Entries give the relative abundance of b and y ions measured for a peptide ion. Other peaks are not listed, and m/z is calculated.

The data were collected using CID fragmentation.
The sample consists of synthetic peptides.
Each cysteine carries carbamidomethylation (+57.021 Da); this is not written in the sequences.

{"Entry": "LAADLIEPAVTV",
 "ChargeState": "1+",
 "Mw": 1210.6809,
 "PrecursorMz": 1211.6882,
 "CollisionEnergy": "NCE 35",
 "msms": [
  {"mass": 484.277, "rel": 60, "annotation": "b5"},
  {"mass": 486.292, "rel": 150, "annotation": "y5"},
  {"mass": 597.361, "rel": 50, "annotation": "b6"},
  {"mass": 615.335, "rel": 120, "annotation": "y6"},
  {"mass": 726.403, "rel": 420, "annotation": "b7"},
  {"mass": 728.419, "rel": 20, "annotation": "y7"},
  {"mass": 823.456, "rel": 20, "annotation": "b8"},
  {"mass": 894.493, "rel": 100, "annotation": "b9"},
  {"mass": 956.530, "rel": 10, "annotation": "y9"},
  {"mass": 993.562, "rel": 1000, "annotation": "b10"},
  {"mass": 1027.567, "rel": 20, "annotation": "y10"},
  {"mass": 1094.609, "rel": 500, "annotation": "b11"}
]}

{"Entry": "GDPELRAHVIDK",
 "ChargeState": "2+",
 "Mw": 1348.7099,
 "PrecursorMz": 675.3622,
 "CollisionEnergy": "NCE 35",
 "msms": [
  {"mass": 262.140, "rel": 20, "annotation": "y2"},
  {"mass": 375.224, "rel": 20, "annotation": "y3"},
  {"mass": 474.292, "rel": 20, "annotation": "y4"},
  {"mass": 476.290, "rel": 60, "annotation": "y8^2"},
  {"mass": 488.254, "rel": 30, "annotation": "b9^2"},
  {"mass": 544.796, "rel": 20, "annotation": "b10^2"},
  {"mass": 589.338, "rel": 1000, "annotation": "y10^2"},
  {"mass": 602.309, "rel": 80, "annotation": "b11^2"},
  {"mass": 611.351, "rel": 50, "annotation": "y5"},
  {"mass": 739.373, "rel": 10, "annotation": "b7"},
  {"mass": 876.432, "rel": 20, "annotation": "b8"},
  {"mass": 975.501, "rel": 30, "annotation": "b9"},
  {"mass": 1088.585, "rel": 30, "annotation": "b10"},
  {"mass": 1203.612, "rel": 20, "annotation": "b11"}
]}

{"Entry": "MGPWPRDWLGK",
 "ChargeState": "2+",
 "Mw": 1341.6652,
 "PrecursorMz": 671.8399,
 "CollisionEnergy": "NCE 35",
 "msms": [
  {"mass": 204.134, "rel": 90, "annotation": "y2"},
  {"mass": 286.122, "rel": 90, "annotation": "b3"},
  {"mass": 317.218, "rel": 50, "annotation": "y3"},
  {"mass": 436.243, "rel": 20, "annotation": "y7^2"},
  {"mass": 472.201, "rel": 50, "annotation": "b4"},
  {"mass": 503.298, "rel": 530, "annotation": "y4"},
  {"mass": 513.734, "rel": 30, "annotation": "b8^2"},
  {"mass": 529.283, "rel": 20, "annotation": "y8^2"},
  {"mass": 569.254, "rel": 80, "annotation": "b5"},
  {"mass": 570.276, "rel": 50, "annotation": "b9^2"},
  {"mass": 577.809, "rel": 1000, "annotation": "y9^2"},
  {"mass": 598.787, "rel": 60, "annotation": "b10^2"},
  {"mass": 606.320, "rel": 640, "annotation": "y10^2"},
  {"mass": 618.325, "rel": 60, "annotation": "y5"},
  {"mass": 725.355, "rel": 50, "annotation": "b6"},
  {"mass": 774.426, "rel": 40, "annotation": "y6"},
  {"mass": 840.382, "rel": 740, "annotation": "b7"},
  {"mass": 871.478, "rel": 810, "annotation": "y7"},
  {"mass": 1026.461, "rel": 130, "annotation": "b8"},
  {"mass": 1057.558, "rel": 70, "annotation": "y8"},
  {"mass": 1139.546, "rel": 590, "annotation": "b9"},
  {"mass": 1154.611, "rel": 30, "annotation": "y9"},
  {"mass": 1196.567, "rel": 240, "annotation": "b10"},
  {"mass": 1211.632, "rel": 30, "annotation": "y10"}
]}

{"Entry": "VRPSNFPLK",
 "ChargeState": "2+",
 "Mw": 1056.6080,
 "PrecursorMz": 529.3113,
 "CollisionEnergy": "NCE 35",
 "msms": [
  {"mass": 256.177, "rel": 190, "annotation": "b2"},
  {"mass": 260.197, "rel": 40, "annotation": "y2"},
  {"mass": 351.190, "rel": 110, "annotation": "b6^2"},
  {"mass": 357.250, "rel": 420, "annotation": "y3"},
  {"mass": 399.716, "rel": 300, "annotation": "b7^2"},
  {"mass": 401.727, "rel": 50, "annotation": "y7^2"},
  {"mass": 440.262, "rel": 20, "annotation": "b4"},
  {"mass": 456.259, "rel": 60, "annotation": "b8^2"},
  {"mass": 479.777, "rel": 30, "annotation": "y8^2"},
  {"mass": 504.318, "rel": 90, "annotation": "y4"},
  {"mass": 554.305, "rel": 160, "annotation": "b5"},
  {"mass": 618.361, "rel": 20, "annotation": "y5"},
  {"mass": 701.373, "rel": 1000, "annotation": "b6"},
  {"mass": 705.393, "rel": 10, "annotation": "y6"},
  {"mass": 798.426, "rel": 20, "annotation": "b7"},
  {"mass": 802.446, "rel": 790, "annotation": "y7"},
  {"mass": 911.510, "rel": 740, "annotation": "b8"}
]}

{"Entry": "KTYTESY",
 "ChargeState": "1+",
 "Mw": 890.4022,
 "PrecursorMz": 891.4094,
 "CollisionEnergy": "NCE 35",
 "msms": [
  {"mass": 269.113, "rel": 30, "annotation": "y2"},
  {"mass": 393.213, "rel": 120, "annotation": "b3"},
  {"mass": 398.156, "rel": 40, "annotation": "y3"},
  {"mass": 494.261, "rel": 90, "annotation": "b4"},
  {"mass": 499.203, "rel": 90, "annotation": "y4"},
  {"mass": 623.304, "rel": 470, "annotation": "b5"},
  {"mass": 662.267, "rel": 120, "annotation": "y5"},
  {"mass": 710.336, "rel": 1000, "annotation": "b6"},
  {"mass": 763.314, "rel": 90, "annotation": "y6"}
]}

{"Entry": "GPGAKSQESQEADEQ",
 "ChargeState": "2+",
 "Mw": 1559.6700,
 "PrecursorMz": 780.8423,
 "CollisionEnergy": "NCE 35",
 "msms": [
  {"mass": 276.119, "rel": 120, "annotation": "y2"},
  {"mass": 283.140, "rel": 110, "annotation": "b4"},
  {"mass": 391.146, "rel": 170, "annotation": "y3"},
  {"mass": 411.235, "rel": 140, "annotation": "b5"},
  {"mass": 421.704, "rel": 20, "annotation": "b9^2"},
  {"mass": 462.183, "rel": 230, "annotation": "y4"},
  {"mass": 485.733, "rel": 10, "annotation": "b10^2"},
  {"mass": 498.267, "rel": 80, "annotation": "b6"},
  {"mass": 550.254, "rel": 60, "annotation": "b11^2"},
  {"mass": 585.773, "rel": 80, "annotation": "b12^2"},
  {"mass": 591.226, "rel": 260, "annotation": "y5"},
  {"mass": 626.326, "rel": 350, "annotation": "b7"},
  {"mass": 643.286, "rel": 520, "annotation": "b13^2"},
  {"mass": 675.294, "rel": 30, "annotation": "y12^2"},
  {"mass": 703.805, "rel": 140, "annotation": "y13^2"},
  {"mass": 707.808, "rel": 1000, "annotation": "b14^2"},
  {"mass": 719.284, "rel": 140, "annotation": "y6"},
  {"mass": 752.332, "rel": 80, "annotation": "y14^2"},
  {"mass": 755.368, "rel": 980, "annotation": "b8"},
  {"mass": 806.316, "rel": 340, "annotation": "y7"},
  {"mass": 842.400, "rel": 210, "annotation": "b9"},
  {"mass": 935.359, "rel": 260, "annotation": "y8"},
  {"mass": 970.459, "rel": 730, "annotation": "b10"},
  {"mass": 1063.417, "rel": 90, "annotation": "y9"},
  {"mass": 1099.501, "rel": 890, "annotation": "b11"},
  {"mass": 1150.449, "rel": 240, "annotation": "y10"},
  {"mass": 1170.539, "rel": 1000, "annotation": "b12"},
  {"mass": 1278.544, "rel": 160, "annotation": "y11"},
  {"mass": 1285.566, "rel": 770, "annotation": "b13"},
  {"mass": 1406.603, "rel": 20, "annotation": "y13"},
  {"mass": 1414.608, "rel": 300, "annotation": "b14"}
]}

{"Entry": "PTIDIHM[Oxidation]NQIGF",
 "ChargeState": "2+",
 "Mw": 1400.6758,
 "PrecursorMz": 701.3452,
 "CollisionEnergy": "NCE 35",
 "msms": [
  {"mass": 223.108, "rel": 20, "annotation": "y2"},
  {"mass": 312.192, "rel": 30, "annotation": "b3"},
  {"mass": 336.192, "rel": 50, "annotation": "y3"},
  {"mass": 339.184, "rel": 20, "annotation": "b6^2"},
  {"mass": 412.702, "rel": 10, "annotation": "b7^2"},
  {"mass": 427.219, "rel": 210, "annotation": "b4"},
  {"mass": 431.697, "rel": 10, "annotation": "y7^2"},
  {"mass": 464.250, "rel": 30, "annotation": "y4"},
  {"mass": 469.724, "rel": 70, "annotation": "b8^2"},
  {"mass": 488.239, "rel": 10, "annotation": "y8^2"},
  {"mass": 533.753, "rel": 1000, "annotation": "b9^2"},
  {"mass": 540.303, "rel": 180, "annotation": "b5"},
  {"mass": 545.753, "rel": 60, "annotation": "y9^2"},
  {"mass": 578.293, "rel": 70, "annotation": "y5"},
  {"mass": 590.295, "rel": 820, "annotation": "b10^2"},
  {"mass": 602.295, "rel": 60, "annotation": "y10^2"},
  {"mass": 618.806, "rel": 780, "annotation": "b11^2"},
  {"mass": 652.819, "rel": 110, "annotation": "y11^2"},
  {"mass": 677.362, "rel": 190, "annotation": "b6"},
  {"mass": 725.329, "rel": 60, "annotation": "y6"},
  {"mass": 824.397, "rel": 90, "annotation": "b7"},
  {"mass": 862.388, "rel": 250, "annotation": "y7"},
  {"mass": 938.440, "rel": 90, "annotation": "b8"},
  {"mass": 975.472, "rel": 150, "annotation": "y8"},
  {"mass": 1066.499, "rel": 310, "annotation": "b9"},
  {"mass": 1090.499, "rel": 130, "annotation": "y9"},
  {"mass": 1179.583, "rel": 30, "annotation": "b10"},
  {"mass": 1203.583, "rel": 70, "annotation": "y10"},
  {"mass": 1236.604, "rel": 10, "annotation": "b11"},
  {"mass": 1304.630, "rel": 10, "annotation": "y11"}
]}

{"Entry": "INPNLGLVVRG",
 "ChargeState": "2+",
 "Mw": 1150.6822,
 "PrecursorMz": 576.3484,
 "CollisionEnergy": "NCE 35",
 "msms": [
  {"mass": 228.134, "rel": 110, "annotation": "b2"},
  {"mass": 232.140, "rel": 20, "annotation": "y2"},
  {"mass": 325.187, "rel": 30, "annotation": "b3"},
  {"mass": 331.209, "rel": 30, "annotation": "y3"},
  {"mass": 430.277, "rel": 60, "annotation": "y4"},
  {"mass": 439.230, "rel": 20, "annotation": "b4"},
  {"mass": 462.785, "rel": 1000, "annotation": "y9^2"},
  {"mass": 519.806, "rel": 400, "annotation": "y10^2"},
  {"mass": 538.832, "rel": 60, "annotation": "b10^2"},
  {"mass": 543.361, "rel": 30, "annotation": "y5"},
  {"mass": 552.314, "rel": 60, "annotation": "b5"},
  {"mass": 600.383, "rel": 130, "annotation": "y6"},
  {"mass": 713.467, "rel": 30, "annotation": "y7"},
  {"mass": 722.420, "rel": 30, "annotation": "b7"},
  {"mass": 821.488, "rel": 20, "annotation": "b8"},
  {"mass": 827.510, "rel": 10, "annotation": "y8"},
  {"mass": 920.556, "rel": 20, "annotation": "b9"},
  {"mass": 924.562, "rel": 480, "annotation": "y9"}
]}

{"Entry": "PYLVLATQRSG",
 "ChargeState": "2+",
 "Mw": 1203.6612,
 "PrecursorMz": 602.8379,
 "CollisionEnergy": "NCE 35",
 "msms": [
  {"mass": 261.123, "rel": 350, "annotation": "b2"},
  {"mass": 319.172, "rel": 100, "annotation": "y3"},
  {"mass": 374.207, "rel": 550, "annotation": "b3"},
  {"mass": 447.231, "rel": 190, "annotation": "y4"},
  {"mass": 472.780, "rel": 30, "annotation": "y9^2"},
  {"mass": 473.276, "rel": 510, "annotation": "b4"},
  {"mass": 521.806, "rel": 1000, "annotation": "b9^2"},
  {"mass": 548.279, "rel": 580, "annotation": "y5"},
  {"mass": 554.311, "rel": 10, "annotation": "y10^2"},
  {"mass": 565.322, "rel": 290, "annotation": "b10^2"},
  {"mass": 586.360, "rel": 400, "annotation": "b5"},
  {"mass": 619.316, "rel": 900, "annotation": "y6"},
  {"mass": 657.397, "rel": 390, "annotation": "b6"},
  {"mass": 732.400, "rel": 990, "annotation": "y7"},
  {"mass": 758.445, "rel": 80, "annotation": "b7"},
  {"mass": 831.468, "rel": 510, "annotation": "y8"},
  {"mass": 886.503, "rel": 70, "annotation": "b8"},
  {"mass": 944.552, "rel": 410, "annotation": "y9"},
  {"mass": 1042.604, "rel": 20, "annotation": "b9"},
  {"mass": 1107.616, "rel": 40, "annotation": "y10"}
]}

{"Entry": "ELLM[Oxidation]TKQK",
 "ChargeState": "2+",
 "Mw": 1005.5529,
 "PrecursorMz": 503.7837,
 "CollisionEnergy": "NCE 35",
 "msms": [
  {"mass": 243.134, "rel": 250, "annotation": "b2"},
  {"mass": 252.661, "rel": 375, "annotation": "y4^2"},
  {"mass": 275.171, "rel": 500, "annotation": "y2"},
  {"mass": 382.720, "rel": 750, "annotation": "y6^2"},
  {"mass": 403.266, "rel": 250, "annotation": "y3"},
  {"mass": 430.731, "rel": 125, "annotation": "b7^2"},
  {"mass": 439.262, "rel": 1000, "annotation": "y7^2"},
  {"mass": 651.349, "rel": 500, "annotation": "y5"},
  {"mass": 732.396, "rel": 125, "annotation": "b6"},
  {"mass": 764.433, "rel": 750, "annotation": "y6"},
  {"mass": 860.455, "rel": 500, "annotation": "b7"},
  {"mass": 877.518, "rel": 125, "annotation": "y7"}
]}

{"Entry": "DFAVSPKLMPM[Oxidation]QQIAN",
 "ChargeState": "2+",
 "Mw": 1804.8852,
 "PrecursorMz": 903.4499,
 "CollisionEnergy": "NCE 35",
 "msms": [
  {"mass": 263.103, "rel": 10, "annotation": "b2"},
  {"mass": 317.182, "rel": 20, "annotation": "y3"},
  {"mass": 334.140, "rel": 90, "annotation": "b3"},
  {"mass": 433.208, "rel": 70, "annotation": "b4"},
  {"mass": 445.241, "rel": 20, "annotation": "y4"},
  {"mass": 520.240, "rel": 70, "annotation": "b5"},
  {"mass": 573.299, "rel": 20, "annotation": "y5"},
  {"mass": 617.293, "rel": 10, "annotation": "b6"},
  {"mass": 643.833, "rel": 50, "annotation": "y11^2"},
  {"mass": 681.333, "rel": 20, "annotation": "b12^2"},
  {"mass": 687.349, "rel": 120, "annotation": "y12^2"},
  {"mass": 736.884, "rel": 90, "annotation": "y13^2"},
  {"mass": 745.388, "rel": 350, "annotation": "b7"},
  {"mass": 772.402, "rel": 60, "annotation": "y14^2"},
  {"mass": 801.905, "rel": 1000, "annotation": "b14^2"},
  {"mass": 817.387, "rel": 800, "annotation": "y7"},
  {"mass": 837.423, "rel": 990, "annotation": "b15^2"},
  {"mass": 845.936, "rel": 160, "annotation": "y15^2"},
  {"mass": 858.472, "rel": 160, "annotation": "b8"},
  {"mass": 948.428, "rel": 110, "annotation": "y8"},
  {"mass": 989.512, "rel": 900, "annotation": "b9"},
  {"mass": 1061.512, "rel": 30, "annotation": "y9"},
  {"mass": 1086.565, "rel": 10, "annotation": "b10"},
  {"mass": 1189.607, "rel": 10, "annotation": "y10"},
  {"mass": 1233.601, "rel": 70, "annotation": "b11"},
  {"mass": 1286.660, "rel": 180, "annotation": "y11"},
  {"mass": 1361.659, "rel": 70, "annotation": "b12"},
  {"mass": 1373.692, "rel": 220, "annotation": "y12"},
  {"mass": 1472.760, "rel": 10, "annotation": "y13"},
  {"mass": 1489.718, "rel": 70, "annotation": "b13"},
  {"mass": 1602.802, "rel": 10, "annotation": "b14"}
]}

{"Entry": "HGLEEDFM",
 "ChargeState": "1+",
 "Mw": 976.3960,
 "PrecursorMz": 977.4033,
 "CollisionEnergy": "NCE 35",
 "msms": [
  {"mass": 308.172, "rel": 20, "annotation": "b3"},
  {"mass": 437.214, "rel": 110, "annotation": "b4"},
  {"mass": 541.196, "rel": 20, "annotation": "y4"},
  {"mass": 566.257, "rel": 170, "annotation": "b5"},
  {"mass": 670.239, "rel": 30, "annotation": "y5"},
  {"mass": 681.284, "rel": 720, "annotation": "b6"},
  {"mass": 783.323, "rel": 80, "annotation": "y6"},
  {"mass": 828.352, "rel": 1000, "annotation": "b7"},
  {"mass": 840.344, "rel": 50, "annotation": "y7"}
]}